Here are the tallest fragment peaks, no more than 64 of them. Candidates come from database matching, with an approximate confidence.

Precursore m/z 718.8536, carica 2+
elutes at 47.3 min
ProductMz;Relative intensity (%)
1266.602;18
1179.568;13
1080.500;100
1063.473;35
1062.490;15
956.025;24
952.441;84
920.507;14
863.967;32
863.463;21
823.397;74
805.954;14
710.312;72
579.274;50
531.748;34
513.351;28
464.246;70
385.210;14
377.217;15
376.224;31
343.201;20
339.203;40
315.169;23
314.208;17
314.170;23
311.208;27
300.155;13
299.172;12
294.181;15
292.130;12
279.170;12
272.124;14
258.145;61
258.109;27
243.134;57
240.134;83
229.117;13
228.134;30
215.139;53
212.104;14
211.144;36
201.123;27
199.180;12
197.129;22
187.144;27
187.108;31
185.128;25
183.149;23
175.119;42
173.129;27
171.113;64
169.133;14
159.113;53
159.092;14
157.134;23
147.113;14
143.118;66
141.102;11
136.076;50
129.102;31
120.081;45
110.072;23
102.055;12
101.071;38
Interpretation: GLSVQELMDSTTR - high, 99%
Modified residues: none; Chemical formula: C58H101N17O23S; Calculated mass: 1435.6977 Da; Error: -3.5 ppm; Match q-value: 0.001; Observed mass: 1435.693 Da; Residues whose order the peaks leave open: G1-L2
Marked peaks: 101.071 is Imm-Q | 102.055 is Imm-E | 143.118 is a2 | 159.113 is SV-CO internal | 171.113 is b2 | 173.129 is LS-CO internal | 175.119 is y1 | 187.108 is SV internal | 201.123 is LS internal | 215.139 is EL-CO internal | 228.134 is VQ internal | 240.134 is b3-H2O | 243.134 is EL internal | 258.109 is QE internal | 258.145 is b3 | 315.169 is SVQ internal | 339.203 is b4-H2O | 377.217 is y3 | 464.246 is y4 | 531.748 is y9-H2O 2+ | 579.274 is y5 | 710.312 is y6 | 823.397 is y7 | 952.441 is y8 | 1062.490 is y9-H2O | 1063.473 is y9-NH3 | 1080.500 is y9 | 1179.568 is y10 | 1266.602 is y11

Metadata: Sample origin: Saccharomyces cerevisiae. Proteolytic enzyme: trypsin. Data were collected with HCD fragmentation on Q Exactive HF.